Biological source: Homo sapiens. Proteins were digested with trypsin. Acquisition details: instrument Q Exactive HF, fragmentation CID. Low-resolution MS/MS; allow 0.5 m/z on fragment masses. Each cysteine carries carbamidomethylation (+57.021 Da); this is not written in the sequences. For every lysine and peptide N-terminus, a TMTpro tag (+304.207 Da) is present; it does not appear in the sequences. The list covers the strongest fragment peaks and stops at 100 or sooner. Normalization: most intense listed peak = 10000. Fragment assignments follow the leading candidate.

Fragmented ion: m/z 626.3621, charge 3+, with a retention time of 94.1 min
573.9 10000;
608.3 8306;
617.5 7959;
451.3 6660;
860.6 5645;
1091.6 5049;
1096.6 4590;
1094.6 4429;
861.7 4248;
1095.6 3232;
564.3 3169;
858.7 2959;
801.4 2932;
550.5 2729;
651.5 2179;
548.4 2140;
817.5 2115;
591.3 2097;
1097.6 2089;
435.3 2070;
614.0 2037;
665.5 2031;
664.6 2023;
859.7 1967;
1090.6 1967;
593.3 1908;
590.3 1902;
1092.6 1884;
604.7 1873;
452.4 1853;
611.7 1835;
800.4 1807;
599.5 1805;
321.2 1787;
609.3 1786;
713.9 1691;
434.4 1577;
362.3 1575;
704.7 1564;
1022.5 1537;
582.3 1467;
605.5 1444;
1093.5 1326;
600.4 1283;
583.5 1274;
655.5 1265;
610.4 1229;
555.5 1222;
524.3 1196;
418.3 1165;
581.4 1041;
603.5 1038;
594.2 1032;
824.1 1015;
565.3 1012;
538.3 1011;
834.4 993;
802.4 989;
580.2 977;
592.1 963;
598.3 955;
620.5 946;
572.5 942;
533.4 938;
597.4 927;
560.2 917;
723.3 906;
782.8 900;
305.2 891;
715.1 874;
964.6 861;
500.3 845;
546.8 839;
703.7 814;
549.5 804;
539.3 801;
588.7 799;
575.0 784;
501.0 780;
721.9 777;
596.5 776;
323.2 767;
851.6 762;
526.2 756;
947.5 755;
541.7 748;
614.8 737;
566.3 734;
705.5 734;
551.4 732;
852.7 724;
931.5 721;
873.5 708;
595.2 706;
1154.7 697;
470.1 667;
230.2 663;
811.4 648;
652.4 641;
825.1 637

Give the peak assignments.
b2 608.3, y1 451.3, b6++ 564.3, y2 550.5, y3 651.5, b7++ 614.0, b8++ 664.6, y1 isotope 452.4, b2 isotope 609.3, b9++ 713.9, b3++ 362.3, p-H2O+++ 620.5, y2-NH3 533.4, b3 723.3, b5++ 500.3, y2 isotope 551.4, y7 1154.7, y3 isotope 652.4

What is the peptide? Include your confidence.
RFDFEQVTVK
Reliability: 0.95
Next best: -

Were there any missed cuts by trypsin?
1, C-terminal to R1.

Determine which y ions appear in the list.
y1, y2, y3 and y7.

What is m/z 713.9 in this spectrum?
Peak m/z 713.9 -> b9++: the first 9 residues (RFDFEQVTV), charge 2+.

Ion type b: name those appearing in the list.
b2, b3, b5, b6, b7, b8 and b9.